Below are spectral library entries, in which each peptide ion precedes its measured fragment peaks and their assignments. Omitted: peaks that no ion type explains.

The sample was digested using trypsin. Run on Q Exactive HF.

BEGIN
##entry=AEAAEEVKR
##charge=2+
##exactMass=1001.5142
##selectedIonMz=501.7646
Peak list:
* 173.092/81 [a2]
* 175.119/65 [y1]
* 201.087/100 [b2]
* 402.278/25 [y3]
* 531.327/30 [y4]
* 660.366/29 [y5]
* 731.408/54 [y6]
* 802.437/62 [y7]
END
Probability correct: 0.99

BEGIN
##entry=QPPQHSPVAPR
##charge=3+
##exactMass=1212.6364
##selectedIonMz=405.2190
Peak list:
* 175.119/100 [y1]
* 208.109/30 [b2-H2O]
* 226.118/41 [b2]
* 255.144/34 [y2-NH3]
* 272.172/35 [y2]
* 313.685/22 [y6++]
* 343.207/36 [y3]
* 433.217/28 [b4-H2O]
* 442.278/21 [y4]
* 539.328/65 [y5]
* 626.368/40 [y6]
END
Probability correct: 0.99

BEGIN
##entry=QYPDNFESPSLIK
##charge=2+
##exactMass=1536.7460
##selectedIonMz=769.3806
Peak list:
* 120.081/44 [immonium F]
* 129.102/47 [y1-H2O]
* 130.086/25 [y1-NH3]
* 136.076/93 [immonium Y]
* 147.113/40 [y1]
* 185.091/30 [internal SP]
* 213.088/41 [internal PD]
* 260.195/17 [y2]
* 264.134/100 [a2]
* 274.119/13 [b2-H2O]
* 292.129/12 [b2]
* 298.175/22 [internal PSL]
* 327.130/57 [internal PDN]
* 411.257/12 [internal PSLI]
* 474.196/14 [internal PDNF]
* 557.365/50 [y5]
* 644.399/42 [y6]
* 773.437/22 [y7]
* 920.506/10 [y8]
* 1034.540/16 [y9]
* 1149.588/10 [y10]
* 1246.620/30 [y11]
END
Probability correct: 0.99

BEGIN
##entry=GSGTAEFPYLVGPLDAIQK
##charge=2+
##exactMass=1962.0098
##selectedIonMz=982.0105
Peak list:
* 120.081/33 [immonium F]
* 129.102/15 [y1-H2O]
* 136.076/17 [immonium Y]
* 145.061/18 [b2]
* 155.081/16 [internal GP]
* 201.085/15 [internal AE]
* 229.116/15 [internal LD]
* 257.161/22 [y2-H2O]
* 258.144/23 [y2-NH3]
* 261.123/35 [internal PY]
* 285.121/22 [b4-H2O]
* 326.172/24 [internal PLD]
* 356.158/16 [b5-H2O]
* 374.206/34 [internal PYL]
* 383.191/22 [internal GPLD]
* 388.252/17 [y3]
* 459.292/27 [y4]
* 473.278/30 [internal PYLV]
* 485.200/40 [b6-H2O]
* 503.219/16 [b6]
* 510.287/18 [internal PLDAI]
* 784.454/29 [y7]
* 841.472/100 [y8]
* 940.543/23 [y9]
* 1053.634/23 [y10]
* 1313.730/47 [y12]
END
Probability correct: 0.99